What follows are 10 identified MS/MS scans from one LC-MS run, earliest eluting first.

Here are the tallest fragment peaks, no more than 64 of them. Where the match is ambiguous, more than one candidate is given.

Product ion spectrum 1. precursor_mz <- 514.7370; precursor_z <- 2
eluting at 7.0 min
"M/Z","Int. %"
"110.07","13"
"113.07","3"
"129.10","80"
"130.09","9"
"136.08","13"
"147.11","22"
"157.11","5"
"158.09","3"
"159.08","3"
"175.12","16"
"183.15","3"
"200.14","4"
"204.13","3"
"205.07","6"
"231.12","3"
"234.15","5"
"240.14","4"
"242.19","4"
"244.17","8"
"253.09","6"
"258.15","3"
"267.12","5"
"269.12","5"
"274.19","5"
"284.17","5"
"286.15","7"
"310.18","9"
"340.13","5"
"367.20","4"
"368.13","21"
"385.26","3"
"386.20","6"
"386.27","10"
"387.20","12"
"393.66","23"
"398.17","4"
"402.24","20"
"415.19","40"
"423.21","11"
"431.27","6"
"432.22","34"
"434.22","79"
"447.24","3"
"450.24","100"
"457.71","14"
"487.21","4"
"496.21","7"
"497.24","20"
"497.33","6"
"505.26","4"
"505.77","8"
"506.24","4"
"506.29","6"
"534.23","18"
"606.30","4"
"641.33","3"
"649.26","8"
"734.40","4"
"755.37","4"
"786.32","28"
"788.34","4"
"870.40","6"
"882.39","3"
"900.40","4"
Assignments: y1 147.11, y2 284.17, y5 641.33, y6 755.37, y7 870.40, b2 159.08, y1-H2O 129.10, y1-NH3 130.09, H immonium 110.07
Peptide candidates: {"GTDNEEVHK": 0.90}
Calculated mass: 1027.4571 Da
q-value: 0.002
Organism: Methanococcus maripaludis
Observed mass: 1027.459 Da
Stretches of unproven order: G1-T2, E5-V7

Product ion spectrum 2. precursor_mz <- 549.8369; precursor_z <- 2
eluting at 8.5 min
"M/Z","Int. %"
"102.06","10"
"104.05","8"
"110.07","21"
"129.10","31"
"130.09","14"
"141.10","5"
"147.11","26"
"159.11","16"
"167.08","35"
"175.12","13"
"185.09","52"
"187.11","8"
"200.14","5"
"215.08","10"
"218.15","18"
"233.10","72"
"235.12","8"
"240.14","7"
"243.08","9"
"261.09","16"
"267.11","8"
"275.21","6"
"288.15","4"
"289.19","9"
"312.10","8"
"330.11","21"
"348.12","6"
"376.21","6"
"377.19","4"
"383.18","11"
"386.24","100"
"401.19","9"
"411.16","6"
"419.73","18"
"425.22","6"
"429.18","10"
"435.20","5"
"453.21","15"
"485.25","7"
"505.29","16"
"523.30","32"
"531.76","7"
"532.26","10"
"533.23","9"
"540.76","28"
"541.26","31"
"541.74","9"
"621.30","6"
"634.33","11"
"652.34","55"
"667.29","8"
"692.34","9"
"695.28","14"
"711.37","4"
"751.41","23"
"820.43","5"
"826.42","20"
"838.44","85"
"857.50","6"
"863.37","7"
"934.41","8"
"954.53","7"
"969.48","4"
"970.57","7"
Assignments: y1 147.11, y7 857.50, y8 970.57, y1-H2O 129.10, y1-NH3 130.09
Peptide candidates: {"KLTRPQLDK": 0.90}
Calculated mass: 1097.6557 Da
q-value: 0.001
Organism: Methanococcus maripaludis
Observed mass: 1097.659 Da
Stretches of unproven order: T3-D8
Probably mixed in: EMSVEHPAAK [z=2] - y2 218.15, b2 261.09, y3 289.19, b3 348.12, y4 386.24, y5 523.30, y6 652.34, y7 751.41, y8 838.44, y9 969.48

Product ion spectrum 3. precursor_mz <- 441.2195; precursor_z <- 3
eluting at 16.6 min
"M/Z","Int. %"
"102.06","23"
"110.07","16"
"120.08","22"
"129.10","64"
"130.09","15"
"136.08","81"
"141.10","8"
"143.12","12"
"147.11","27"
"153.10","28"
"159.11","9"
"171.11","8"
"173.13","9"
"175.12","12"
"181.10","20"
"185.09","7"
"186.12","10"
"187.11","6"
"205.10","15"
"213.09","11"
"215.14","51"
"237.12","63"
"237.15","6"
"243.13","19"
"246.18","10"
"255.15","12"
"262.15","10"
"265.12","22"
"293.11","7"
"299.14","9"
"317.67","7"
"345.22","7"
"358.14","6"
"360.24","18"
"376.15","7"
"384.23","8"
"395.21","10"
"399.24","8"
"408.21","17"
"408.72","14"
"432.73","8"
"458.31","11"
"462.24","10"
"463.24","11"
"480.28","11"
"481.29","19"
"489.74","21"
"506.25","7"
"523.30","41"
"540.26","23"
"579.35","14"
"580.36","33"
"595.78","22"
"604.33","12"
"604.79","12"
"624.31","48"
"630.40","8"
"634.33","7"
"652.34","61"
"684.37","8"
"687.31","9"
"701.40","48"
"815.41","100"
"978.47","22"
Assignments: y1 147.11, y3 360.24, y4 523.30, y4++ 262.15, y5 652.34, y6 815.41, y6++ 408.21, y7 978.47, y7++ 489.74, y8++ 540.26, y9++ 604.79, b2 243.13, y1-H2O 129.10, y1-NH3 130.09, y5-H2O 634.33, y5-H2O++ 317.67, y9-H2O++ 595.78, a2 215.14, internal TY-CO 237.12, internal TY 265.12, internal YE 293.11, E immonium 102.06, Y immonium 136.08
Peptide candidates: {"LETYYEYGRK": 0.99}
Calculated mass: 1320.6350 Da
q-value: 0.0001
Organism: Methanococcus maripaludis
Observed mass: 1320.637 Da
Stretches of unproven order: G8-R9

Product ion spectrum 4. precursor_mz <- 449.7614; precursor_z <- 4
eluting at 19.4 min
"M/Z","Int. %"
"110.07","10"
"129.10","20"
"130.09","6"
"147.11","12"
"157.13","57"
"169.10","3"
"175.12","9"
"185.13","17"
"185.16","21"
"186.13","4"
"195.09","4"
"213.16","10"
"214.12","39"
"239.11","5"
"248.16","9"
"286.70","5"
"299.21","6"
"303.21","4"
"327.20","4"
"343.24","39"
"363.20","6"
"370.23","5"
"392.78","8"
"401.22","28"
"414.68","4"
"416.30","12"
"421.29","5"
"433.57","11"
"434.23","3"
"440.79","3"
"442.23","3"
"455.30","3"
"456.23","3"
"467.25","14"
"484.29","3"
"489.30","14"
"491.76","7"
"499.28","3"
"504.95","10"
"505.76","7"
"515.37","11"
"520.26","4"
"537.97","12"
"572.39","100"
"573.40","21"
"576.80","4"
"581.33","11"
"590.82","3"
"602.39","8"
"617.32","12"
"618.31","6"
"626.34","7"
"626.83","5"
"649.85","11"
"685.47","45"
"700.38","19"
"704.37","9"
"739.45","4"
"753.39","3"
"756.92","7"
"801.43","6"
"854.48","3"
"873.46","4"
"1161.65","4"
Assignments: y1 147.11, y2 248.16, y5 489.30, y6 602.39, y7 739.45, y7++ 370.23, y8 854.48, y9++ 484.29, y11 1161.65, y11++ 581.33, y12++ 649.85, y12+++ 433.57, y13++ 700.38, y13+++ 467.25, y14++ 756.92, y14+++ 504.95, y15+++ 537.97, b2 185.13, y1-H2O 129.10, y1-NH3 130.09, a2 157.13, H immonium 110.07
Peptide candidates: {"AIVLTHGHLDHIGAITK": 0.99}
Calculated mass: 1795.0105 Da
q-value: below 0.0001
Organism: Methanococcus maripaludis
Observed mass: 1795.016 Da
Stretches of unproven order: A1-I2, G7-H8, G13-I15
Probably mixed in: GGVLGVLKR [z=2] - y1 175.12, b3 214.12, y2 303.21, b4 327.20, y3 416.30, y4 515.37, y5 572.39, y6 685.47

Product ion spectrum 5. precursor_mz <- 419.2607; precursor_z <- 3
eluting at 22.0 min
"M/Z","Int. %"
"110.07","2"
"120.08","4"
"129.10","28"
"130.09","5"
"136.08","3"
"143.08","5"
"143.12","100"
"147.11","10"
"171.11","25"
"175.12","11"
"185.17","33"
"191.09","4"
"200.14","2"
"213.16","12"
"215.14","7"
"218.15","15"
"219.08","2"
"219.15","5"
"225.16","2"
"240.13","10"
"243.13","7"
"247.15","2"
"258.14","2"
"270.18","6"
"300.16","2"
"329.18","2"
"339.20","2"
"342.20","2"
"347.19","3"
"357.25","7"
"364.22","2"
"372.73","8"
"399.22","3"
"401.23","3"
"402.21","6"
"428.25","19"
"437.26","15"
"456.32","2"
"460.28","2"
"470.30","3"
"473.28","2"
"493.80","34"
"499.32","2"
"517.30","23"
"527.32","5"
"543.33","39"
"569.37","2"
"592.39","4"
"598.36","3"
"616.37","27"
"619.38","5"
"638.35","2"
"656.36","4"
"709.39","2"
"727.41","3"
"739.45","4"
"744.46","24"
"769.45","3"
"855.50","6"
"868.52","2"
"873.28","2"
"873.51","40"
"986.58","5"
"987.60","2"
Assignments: y1 147.11, y2 218.15, y3 347.19, y4 460.28, y5 517.30, y6 616.37, y7 744.46, y7++ 372.73, y8 873.51, y8++ 437.26, y9++ 493.80, y10++ 543.33, b2 171.11, b3 270.18, y1-H2O 129.10, y1-NH3 130.09, y2-H2O 200.14, y3-H2O 329.18, y6-H2O 598.36, y7-NH3++ 364.22, y8-H2O 855.50, y8-H2O++ 428.25, a2 143.12, internal IV-CO 185.17, internal IV 213.16, internal IE-CO 215.14, internal EK-H2O 240.13, internal IE 243.13, internal EK 258.14, internal GLE 300.16, internal VIE 342.20, internal VGLE 399.22, internal VIEK 470.30
Peptide candidates: {"GIVIEKVGLEAK": 0.99}
Calculated mass: 1254.7547 Da
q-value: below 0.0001
Organism: Methanococcus maripaludis
Observed mass: 1254.760 Da
Stretches of unproven order: G1-I2

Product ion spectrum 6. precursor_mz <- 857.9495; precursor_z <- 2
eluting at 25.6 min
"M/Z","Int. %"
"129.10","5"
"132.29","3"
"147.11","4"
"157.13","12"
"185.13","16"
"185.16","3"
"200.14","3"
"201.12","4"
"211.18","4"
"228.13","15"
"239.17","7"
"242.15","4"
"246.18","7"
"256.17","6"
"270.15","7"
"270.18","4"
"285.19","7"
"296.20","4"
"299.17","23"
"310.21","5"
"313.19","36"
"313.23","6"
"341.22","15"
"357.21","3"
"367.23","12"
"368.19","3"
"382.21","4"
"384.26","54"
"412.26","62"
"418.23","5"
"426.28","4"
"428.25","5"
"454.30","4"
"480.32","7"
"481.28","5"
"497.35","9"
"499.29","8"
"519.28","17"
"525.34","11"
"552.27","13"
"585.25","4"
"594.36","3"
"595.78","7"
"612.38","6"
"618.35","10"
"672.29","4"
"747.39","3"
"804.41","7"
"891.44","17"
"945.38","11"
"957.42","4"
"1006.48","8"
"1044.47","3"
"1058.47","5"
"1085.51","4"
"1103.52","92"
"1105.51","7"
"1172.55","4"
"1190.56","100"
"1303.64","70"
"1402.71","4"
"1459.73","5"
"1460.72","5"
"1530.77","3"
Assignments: y1 147.11, y2 246.18, y4 418.23, y5 519.28, y6 618.35, y7 747.39, y8 804.41, y9 891.44, y10 1006.48, y11 1103.52, y11++ 552.27, y12 1190.56, y12++ 595.78, y13 1303.64, y14 1402.71, y15 1459.73, y16 1530.77, b2 185.13, b3 256.17, b4 313.19, b5 412.26, b6 525.34, b7 612.38, y1-H2O 129.10, y11-H2O 1085.51, y12-H2O 1172.55, b7-H2O 594.36, a2 157.13, a4 285.19, a5 384.26, a6 497.35, internal IS 201.12, internal AGV 228.13, internal LAG 242.15, internal GVI 270.18, internal LAGV 341.22, internal GVIS 357.21, internal PDSGEV 585.25, y15 iso1 1460.72
Peptide candidates: {"ALAGVISPDSGEVTGDVK": 0.99}
Calculated mass: 1713.8785 Da
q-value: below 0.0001
Organism: Methanococcus maripaludis
Observed mass: 1713.884 Da
Stretches of unproven order: A1-L2, G15-D16

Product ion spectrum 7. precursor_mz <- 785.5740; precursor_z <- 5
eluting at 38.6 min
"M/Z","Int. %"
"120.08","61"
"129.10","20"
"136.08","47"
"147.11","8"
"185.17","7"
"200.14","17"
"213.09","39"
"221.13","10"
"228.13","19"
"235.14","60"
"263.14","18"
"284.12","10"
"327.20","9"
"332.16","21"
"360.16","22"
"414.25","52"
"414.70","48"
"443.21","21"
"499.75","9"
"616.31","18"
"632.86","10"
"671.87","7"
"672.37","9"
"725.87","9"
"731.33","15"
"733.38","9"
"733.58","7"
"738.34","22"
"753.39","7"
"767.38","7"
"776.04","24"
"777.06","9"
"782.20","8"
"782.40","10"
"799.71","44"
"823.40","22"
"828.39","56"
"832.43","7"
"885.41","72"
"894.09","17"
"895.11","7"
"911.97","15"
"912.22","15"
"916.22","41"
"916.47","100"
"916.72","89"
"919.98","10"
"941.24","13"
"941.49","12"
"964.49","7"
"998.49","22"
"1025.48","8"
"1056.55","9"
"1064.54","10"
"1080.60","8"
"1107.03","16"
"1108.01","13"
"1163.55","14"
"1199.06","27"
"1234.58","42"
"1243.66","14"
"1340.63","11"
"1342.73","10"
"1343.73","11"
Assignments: y4 414.25, y6 616.31, y7 731.33, y8 828.39, y8++ 414.70, y9 885.41, y9++ 443.21, y10 998.49, y10++ 499.75, b17++ 1025.48, b18+++ 738.34, b19++ 1163.55, b19+++ 776.04, b20++ 1199.06, b20+++ 799.71, b21++ 1234.58, b21+++ 823.40, b23++ 1340.63, b23+++ 894.09, internal PD 213.09, internal APD 284.12, internal PDF 360.16, F immonium 120.08, Y immonium 136.08
Peptide candidates: {"ELMHLGNMMHSHALHFYYLAAPDFVLGPDSDPAAR": 0.90}
Calculated mass: 3922.8382 Da
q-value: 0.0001
Organism: Methanococcus maripaludis
Observed mass: 3922.834 Da
Stretches of unproven order: E1-Y17, P22-D23, F24-V25, S30-D31, P32-R35

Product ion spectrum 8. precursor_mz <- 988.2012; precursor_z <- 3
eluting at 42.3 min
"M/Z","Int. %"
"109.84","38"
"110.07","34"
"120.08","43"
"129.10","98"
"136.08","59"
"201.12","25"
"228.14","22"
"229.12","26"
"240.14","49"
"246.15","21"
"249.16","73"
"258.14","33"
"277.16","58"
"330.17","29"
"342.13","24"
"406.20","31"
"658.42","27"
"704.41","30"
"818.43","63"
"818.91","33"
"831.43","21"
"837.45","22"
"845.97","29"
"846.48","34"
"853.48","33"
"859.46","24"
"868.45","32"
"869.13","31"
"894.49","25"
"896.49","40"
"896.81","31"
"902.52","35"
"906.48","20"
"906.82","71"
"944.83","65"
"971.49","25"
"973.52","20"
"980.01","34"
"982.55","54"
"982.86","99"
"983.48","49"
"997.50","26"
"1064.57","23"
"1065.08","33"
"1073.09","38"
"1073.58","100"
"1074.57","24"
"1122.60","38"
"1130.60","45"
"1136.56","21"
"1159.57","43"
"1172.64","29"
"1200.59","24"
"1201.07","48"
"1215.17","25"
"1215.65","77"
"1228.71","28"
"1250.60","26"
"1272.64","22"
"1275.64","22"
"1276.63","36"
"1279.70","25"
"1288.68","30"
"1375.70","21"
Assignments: y2 246.15, y10 1228.71, y14++ 845.97, y15++ 902.52, y18++ 1073.09, y21++ 1215.17, b2 277.16, b3 406.20, b6 704.41, b7 818.43, b10 1159.57, b11 1272.64, y2-H2O 228.14, y2-NH3 229.12, y14-NH3++ 837.45, y18-NH3++ 1064.57, a2 249.16, internal PED 342.13, H immonium 110.07, Y immonium 136.08
Peptide candidates: {"YLEKGLNPEDLPEHVEELKEKILNL": 0.90}
Calculated mass: 2961.5699 Da
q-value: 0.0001
Organism: Methanococcus maripaludis
Observed mass: 2961.582 Da
Stretches of unproven order: Y1-L2, G5-L6, P8-D10, P12-V15, E16-L23, N24-L25

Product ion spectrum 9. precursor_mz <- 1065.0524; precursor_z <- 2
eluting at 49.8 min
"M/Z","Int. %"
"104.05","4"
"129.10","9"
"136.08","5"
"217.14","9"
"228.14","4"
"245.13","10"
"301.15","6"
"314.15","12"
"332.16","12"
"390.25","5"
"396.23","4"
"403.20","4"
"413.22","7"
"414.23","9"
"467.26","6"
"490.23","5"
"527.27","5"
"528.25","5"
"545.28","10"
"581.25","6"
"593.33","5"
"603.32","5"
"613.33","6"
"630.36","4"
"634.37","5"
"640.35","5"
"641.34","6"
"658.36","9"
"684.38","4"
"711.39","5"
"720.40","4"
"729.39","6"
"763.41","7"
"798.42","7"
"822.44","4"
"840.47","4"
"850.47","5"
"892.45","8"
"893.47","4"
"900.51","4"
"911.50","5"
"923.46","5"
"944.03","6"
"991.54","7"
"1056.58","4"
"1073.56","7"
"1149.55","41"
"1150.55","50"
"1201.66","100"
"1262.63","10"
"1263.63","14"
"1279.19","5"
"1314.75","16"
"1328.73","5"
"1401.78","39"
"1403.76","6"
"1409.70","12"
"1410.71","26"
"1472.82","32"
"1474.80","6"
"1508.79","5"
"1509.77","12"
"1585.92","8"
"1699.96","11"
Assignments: y5 581.25, y8 923.46, y10 1149.55, y11 1262.63, y12 1409.70, y13 1508.79, b7 720.40, y1-H2O 129.10, b4-H2O 403.20, b5-H2O 490.23, b6-H2O 603.32, M immonium 104.05, Y immonium 136.08, y10 iso1 1150.55, y11 iso1 1263.63
Peptide candidates: {"YGISSLVFLPETLQSSMEK": 0.90}
Calculated mass: 2128.0762 Da
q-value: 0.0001
Organism: Methanococcus maripaludis
Observed mass: 2128.090 Da
Stretches of unproven order: Y1-L6, P10-E11, T12-Q14, S15-K19
Probably mixed in: MLSVNLASLPIVEEMISRK [z=2] - b2 245.13, b3 332.16, y3 390.25, b5 545.28, y5 634.37, b6 658.36, y7 892.45, y10 1201.66, y11 1314.75, y12 1401.78, y13 1472.82

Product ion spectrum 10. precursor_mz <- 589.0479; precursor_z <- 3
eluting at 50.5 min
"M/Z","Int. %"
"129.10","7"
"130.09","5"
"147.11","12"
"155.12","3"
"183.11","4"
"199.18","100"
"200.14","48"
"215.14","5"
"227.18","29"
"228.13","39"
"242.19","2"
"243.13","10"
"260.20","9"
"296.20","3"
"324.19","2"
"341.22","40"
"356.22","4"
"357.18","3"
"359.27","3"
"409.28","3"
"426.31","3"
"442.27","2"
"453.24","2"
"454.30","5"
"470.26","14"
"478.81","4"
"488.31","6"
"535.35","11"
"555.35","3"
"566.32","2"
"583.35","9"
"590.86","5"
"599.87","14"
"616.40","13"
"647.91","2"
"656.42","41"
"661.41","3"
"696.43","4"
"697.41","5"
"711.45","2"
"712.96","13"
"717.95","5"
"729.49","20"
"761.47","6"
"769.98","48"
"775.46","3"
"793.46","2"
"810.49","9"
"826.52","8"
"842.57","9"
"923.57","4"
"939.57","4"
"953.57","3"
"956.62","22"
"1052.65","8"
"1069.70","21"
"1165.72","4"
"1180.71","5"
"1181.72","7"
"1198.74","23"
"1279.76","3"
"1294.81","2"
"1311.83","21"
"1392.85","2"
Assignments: y1 147.11, y2 260.20, y3 359.27, y4 488.31, y5 616.40, y6 729.49, y7 842.57, y8 956.62, y8++ 478.81, y9 1069.70, y9++ 535.35, y10 1198.74, y10++ 599.87, y11 1311.83, y11++ 656.42, y12++ 712.96, y13++ 769.98, y14++ 826.52, b2 227.18, b3 341.22, b4 454.30, b6 696.43, y1-H2O 129.10, y1-NH3 130.09, y2-H2O 242.19, y10-NH3 1181.72, y10-H2O++ 590.86, y11-NH3 1294.81, y11-NH3++ 647.91, y13-NH3++ 761.47, b3-NH3 324.19, a2 199.18, a4 426.31, internal IN-CO 200.14, internal LE-CO 215.14, internal IN 228.13, internal LE 243.13, internal ILE 356.22, internal ELN 357.18
Peptide candidates: {"LINILELNIIKEVLK": 0.99}
Calculated mass: 1764.1125 Da
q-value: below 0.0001
Organism: Methanococcus maripaludis
Observed mass: 1764.122 Da
Stretches of unproven order: none

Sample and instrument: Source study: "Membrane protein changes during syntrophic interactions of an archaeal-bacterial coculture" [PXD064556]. Organisms in this study: Nitratidesulfovibrio vulgaris str. Hildenborough and Methanococcus maripaludis S2. Conditions of this sample: treatment: monoculture; material: whole cells; medium: CCMA medium, anaerobic, 37 °C; time: stationary phase. The peptides come from proteins digested with trypsin. The instrument was Orbitrap Exploris 480, and the fragmentation method was HCD.